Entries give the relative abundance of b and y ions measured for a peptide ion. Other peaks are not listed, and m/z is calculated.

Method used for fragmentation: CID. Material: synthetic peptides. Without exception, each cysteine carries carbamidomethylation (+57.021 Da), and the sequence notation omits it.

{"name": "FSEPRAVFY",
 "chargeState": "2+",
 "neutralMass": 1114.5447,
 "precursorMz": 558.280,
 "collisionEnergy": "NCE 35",
 "mass": [182.08,235.11,328.18,329.15,344.67,364.15,376.71,394.21,428.22,441.23,467.74,484.75,499.26,617.30,655.36,688.34,752.41,787.41,881.45,934.48,968.48],
 "RelativeIntensity": [230,120,20,699,10,70,10,40,10,70,410,30,10,20,20,40,749,999,270,579,70],
 "ion": ["y1","b2","y5(2+)","y2","b6(2+)","b3","y6(2+)","b7(2+)","y3","y7(2+)","b8(2+)","y8(2+)","y4","b5","y5","b6","y6","b7","y7","b8","y8"]}

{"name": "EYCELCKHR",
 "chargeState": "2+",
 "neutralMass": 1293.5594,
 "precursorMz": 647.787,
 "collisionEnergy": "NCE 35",
 "mass": [312.18,421.72,440.27,453.14,492.20,501.73,560.73,582.19,583.27,600.30,695.27,713.39,842.43,855.30,983.40,1002.46,1120.46],
 "RelativeIntensity": [999,59,411,118,59,764,118,118,999,940,176,529,411,176,176,235,118],
 "ion": ["y2","y6(2+)","y3","b3","b7(2+)","y7(2+)","b8(2+)","b4","y8(2+)","y4","b5","y5","y6","b6","b7","y7","b8"]}

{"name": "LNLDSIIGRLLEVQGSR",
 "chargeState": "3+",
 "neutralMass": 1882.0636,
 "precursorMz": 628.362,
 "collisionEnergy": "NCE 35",
 "mass": [228.13,262.15,319.17,341.22,447.23,456.25,491.79,529.31,543.28,546.30,548.33,557.82,604.87,614.36,656.36,669.39,670.90,675.34,714.42,718.93,769.45,771.93,782.96,788.43,811.47,828.48,885.50,901.51,982.57,1095.65,1208.74],
 "RelativeIntensity": [130,10,160,50,150,50,90,40,30,170,130,340,150,360,40,170,130,360,320,120,30,569,180,90,30,999,150,30,20,40,10],
 "ion": ["b2","y2","y3","b3","y4","b4","b9(2+)","y9(2+)","b5","y5","b10(2+)","y10(2+)","b11(2+)","y11(2+)","b6","b12(2+)","y12(2+)","y6","y13(2+)","b13(2+)","b7","y14(2+)","b14(2+)","y7","b15(2+)","y15(2+)","y16(2+)","y8","b9","b10","b11"]}

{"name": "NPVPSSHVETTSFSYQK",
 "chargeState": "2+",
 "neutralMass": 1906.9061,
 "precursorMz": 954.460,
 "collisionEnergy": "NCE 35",
 "mass": [311.17,409.71,438.23,525.27,663.82,672.34,707.34,719.35,750.85,759.37,799.38,818.42,848.91,860.41,881.41,897.44,947.46,961.46,1048.51,1090.51,1149.55,1189.57,1236.59,1326.63,1383.65,1413.66,1470.69,1500.70,1597.75,1633.75,1696.82],
 "RelativeIntensity": [110,10,20,50,20,40,30,30,10,60,999,60,420,40,20,160,60,40,10,150,30,90,20,60,40,30,20,20,759,30,20],
 "ion": ["b3","b8(2+)","y3","y4","y11(2+)","y5","y12(2+)","b7","y13(2+)","y6","y14(2+)","b8","y15(2+)","y7","b16(2+)","y16(2+)","b9","y8","b10","y9","b11","y10","b12","y11","b13","y12","b14","y13","y14","b15","y15"]}

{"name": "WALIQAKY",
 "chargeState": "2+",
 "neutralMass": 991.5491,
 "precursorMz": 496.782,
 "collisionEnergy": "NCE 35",
 "mass": [182.08,255.14,310.18,371.21,381.21,406.24,484.29,509.27,612.35,622.36,683.39,811.48],
 "RelativeIntensity": [516,97,193,483,226,354,226,290,161,548,387,999],
 "ion": ["y1","y4(2+)","y2","b3","y3","b7(2+)","b4","y4","b5","y5","b6","b7"]}

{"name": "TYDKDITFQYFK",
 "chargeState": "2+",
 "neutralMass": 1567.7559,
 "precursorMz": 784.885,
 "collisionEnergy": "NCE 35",
 "mass": [265.12,294.18,380.15,457.24,473.76,508.24,556.77,585.30,595.32,623.27,638.30,652.83,732.37,734.36,736.35,833.42,837.40,946.50,984.47,1061.53,1112.53,1189.63,1275.59,1304.65,1422.66],
 "RelativeIntensity": [50,100,110,210,10,70,20,130,340,270,40,649,320,150,320,789,110,539,80,999,140,190,150,270,90],
 "ion": ["b2","y2","b3","y3","y7(2+)","b4","b9(2+)","y4","y9(2+)","b5","b10(2+)","y10(2+)","y5","y11(2+)","b6","y6","b7","y7","b8","y8","b9","y9","b10","y10","b11"]}

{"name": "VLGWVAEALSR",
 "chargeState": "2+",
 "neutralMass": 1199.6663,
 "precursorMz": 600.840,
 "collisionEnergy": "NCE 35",
 "mass": [213.16,262.15,270.18,375.24,446.27,456.26,466.25,494.76,551.31,555.33,575.31,626.37,646.35,745.42,755.41,826.45,931.50,939.53,988.52,1026.56,1101.61],
 "RelativeIntensity": [130,160,50,120,160,380,10,70,70,420,230,110,929,999,80,90,100,170,859,20,20],
 "ion": ["b2","y2","b3","y3","y4","b4","y8(2+)","y9(2+)","y10(2+)","b5","y5","b6","y6","y7","b7","b8","y8","b9","y9","b10","y10"]}

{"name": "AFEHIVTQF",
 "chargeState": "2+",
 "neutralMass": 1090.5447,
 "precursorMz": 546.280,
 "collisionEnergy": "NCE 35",
 "mass": [166.09,219.11,294.14,395.19,399.71,437.23,463.74,485.21,494.26,510.76,598.30,607.34,697.37,744.40,798.41,873.45,926.47],
 "RelativeIntensity": [180,20,200,509,80,10,759,30,60,10,120,10,999,10,340,30,659],
 "ion": ["y1","b2","y2","y3","b7(2+)","y7(2+)","b8(2+)","b4","y4","y8(2+)","b5","y5","b6","y6","b7","y7","b8"]}

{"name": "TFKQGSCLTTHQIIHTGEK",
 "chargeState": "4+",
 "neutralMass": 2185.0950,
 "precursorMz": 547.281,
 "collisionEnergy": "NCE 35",
 "mass": [191.10,228.79,249.12,276.16,281.65,286.15,325.17,333.18,342.69,354.86,377.22,388.54,399.23,405.18,421.20,422.23,434.22,459.92,461.73,463.26,463.89,501.59,505.28,512.25,513.26,531.79,539.28,542.28,561.28,562.30,571.28,582.31,584.97,603.97,618.65,631.30,632.84,646.67,649.33,680.67,684.37,689.38,695.33,751.87,769.39,797.45,808.42,809.36,812.91,841.42,905.45,925.51],
 "RelativeIntensity": [13,13,108,54,27,27,40,54,40,27,40,40,27,67,27,81,108,108,81,108,108,81,81,95,405,338,486,27,81,27,135,189,81,135,54,67,526,999,67,230,189,432,338,135,257,54,95,54,27,40,95,27],
 "ion": ["y5(3+)","y6(3+)","b2","y2","b5(2+)","y5(2+)","b6(2+)","y3","y6(2+)","y9(3+)","b3","y10(3+)","y7(2+)","b7(2+)","b11(3+)","y11(3+)","y4","y12(3+)","b8(2+)","y8(2+)","b12(3+)","b13(3+)","b4","b9(2+)","y13(3+)","y9(2+)","b14(3+)","y14(3+)","y15(3+)","b5","y5","y10(2+)","b15(3+)","y16(3+)","b16(3+)","b11(2+)","y11(2+)","y17(3+)","b6","b18(3+)","y6","y12(2+)","b12(2+)","b13(2+)","y13(2+)","y7","b14(2+)","b7","y14(2+)","y15(2+)","y16(2+)","y8"]}

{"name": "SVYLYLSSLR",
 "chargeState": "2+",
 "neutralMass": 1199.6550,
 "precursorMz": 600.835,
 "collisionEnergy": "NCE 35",
 "mass": [175.12,187.11,288.20,350.17,375.24,426.25,462.27,463.26,507.78,557.32,575.35,626.32,738.41,739.40,826.43,851.50,913.47,1014.56,1026.55],
 "RelativeIntensity": [20,70,140,340,649,60,759,460,799,30,569,220,999,709,330,320,60,699,30],
 "ion": ["y1","b2","y2","b3","y3","y7(2+)","y4","b4","y8(2+)","y9(2+)","y5","b5","y6","b6","b7","y7","b8","y8","b9"]}

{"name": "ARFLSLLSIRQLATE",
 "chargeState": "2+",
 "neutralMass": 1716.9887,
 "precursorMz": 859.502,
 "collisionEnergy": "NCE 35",
 "mass": [249.11,375.21,401.25,415.74,444.77,488.30,561.29,572.34,575.33,579.36,643.39,672.40,688.41,699.93,717.39,735.45,745.93,785.98,801.50,823.98,830.47,888.53,917.51,1001.61,1030.59,1143.67,1157.72,1230.71,1343.79,1490.86],
 "RelativeIntensity": [28,83,28,55,55,139,83,28,111,777,278,83,361,611,472,305,83,777,860,222,389,389,999,583,888,527,139,833,416,916],
 "ion": ["y2","b3","b7(2+)","y7(2+)","b8(2+)","b4","y5","y10(2+)","b5","b10(2+)","b11(2+)","y12(2+)","b6","b12(2+)","y6","b13(2+)","y13(2+)","b14(2+)","b7","y14(2+)","y7","b8","y8","b9","y9","y10","b10","y11","y12","y13"]}

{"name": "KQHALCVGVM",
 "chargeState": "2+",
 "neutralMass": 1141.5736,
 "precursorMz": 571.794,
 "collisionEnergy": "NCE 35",
 "mass": [249.13,369.69,394.22,405.22,419.22,447.73,465.26,497.27,578.34,678.33,738.37,749.37,837.44,886.43,894.46,993.53],
 "RelativeIntensity": [20,10,20,30,60,160,40,999,50,30,50,10,100,30,60,40],
 "ion": ["y2","b6(2+)","b3","y4","b7(2+)","b8(2+)","b4","b9(2+)","b5","y6","b6","y7","b7","y8","b8","b9"]}

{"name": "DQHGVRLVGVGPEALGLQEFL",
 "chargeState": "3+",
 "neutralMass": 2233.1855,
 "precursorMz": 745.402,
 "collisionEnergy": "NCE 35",
 "mass": [279.17,408.21,453.25,481.76,531.30,536.27,537.24,559.81,649.36,672.85,693.34,706.38,708.37,764.92,793.43,819.46,849.97,890.50,905.50,914.00,978.52,996.06,1052.05,1061.59,1173.61,1329.70],
 "RelativeIntensity": [40,10,40,20,70,30,10,20,10,40,110,80,140,360,100,40,290,20,20,270,999,30,210,20,30,10],
 "ion": ["y2","y3","b8(2+)","b9(2+)","b10(2+)","y4","b5","b11(2+)","y5","b13(2+)","b6","y6","b14(2+)","b15(2+)","b16(2+)","y7","b17(2+)","y8","b8","b18(2+)","b19(2+)","y19(2+)","b20(2+)","b10","y11","y13"]}

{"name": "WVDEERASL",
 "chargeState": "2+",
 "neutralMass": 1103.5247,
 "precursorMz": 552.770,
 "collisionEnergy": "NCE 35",
 "mass": [219.13,286.15,290.17,401.18,443.71,446.27,487.22,530.22,575.31,659.27,704.36,815.37,819.38,886.41,918.45,973.44],
 "RelativeIntensity": [40,200,20,30,20,70,130,100,90,10,90,30,999,50,50,30],
 "ion": ["y2","b2","y3","b3","b7(2+)","y4","b8(2+)","b4","y5","b5","y6","b6","y7","b7","y8","b8"]}